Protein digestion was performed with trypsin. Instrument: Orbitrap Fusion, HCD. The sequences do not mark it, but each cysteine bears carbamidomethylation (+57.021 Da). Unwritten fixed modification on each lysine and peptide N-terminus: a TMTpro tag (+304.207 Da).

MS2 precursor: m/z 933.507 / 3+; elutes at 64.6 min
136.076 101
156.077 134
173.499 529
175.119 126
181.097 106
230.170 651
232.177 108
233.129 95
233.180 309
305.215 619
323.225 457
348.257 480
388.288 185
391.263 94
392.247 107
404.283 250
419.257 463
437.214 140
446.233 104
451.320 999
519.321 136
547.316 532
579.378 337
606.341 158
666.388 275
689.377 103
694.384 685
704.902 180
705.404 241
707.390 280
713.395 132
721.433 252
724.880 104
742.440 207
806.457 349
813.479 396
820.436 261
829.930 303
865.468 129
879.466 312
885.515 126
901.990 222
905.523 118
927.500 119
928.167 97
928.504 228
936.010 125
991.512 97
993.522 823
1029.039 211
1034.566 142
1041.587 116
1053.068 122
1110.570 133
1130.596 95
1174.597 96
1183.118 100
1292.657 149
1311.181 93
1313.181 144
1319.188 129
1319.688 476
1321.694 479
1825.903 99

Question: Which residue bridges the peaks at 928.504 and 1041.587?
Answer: The gap equals 113.083 and corresponds to leucine or isoleucine (L/I), which has a residue mass of 113.084.

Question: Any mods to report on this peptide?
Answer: The answer is no.

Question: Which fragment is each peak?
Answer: y1 at 451.320; y2 at 579.378; y3 at 742.440; y4 at 813.479; y5 at 928.504; y6 at 1041.587; y16^2 at 1053.068; b1 at 419.257; b2 at 547.316; b3 at 694.384; b6 at 991.512; b12^2 at 829.930; b13^2 at 879.466; b14^2 at 936.010; b15^2 at 993.522; b16^2 at 1029.039; b17^2 at 1110.570; b18^2 at 1174.597; b7-17 at 1130.596; a1 at 391.263; a2 at 519.321; a3 at 666.388; precursor-18^3 at 927.500; imm Y at 136.076; tag ion at 305.215

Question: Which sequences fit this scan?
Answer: NQFPAERPTAQNVLDAYQK (99%)

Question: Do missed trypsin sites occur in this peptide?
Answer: None present.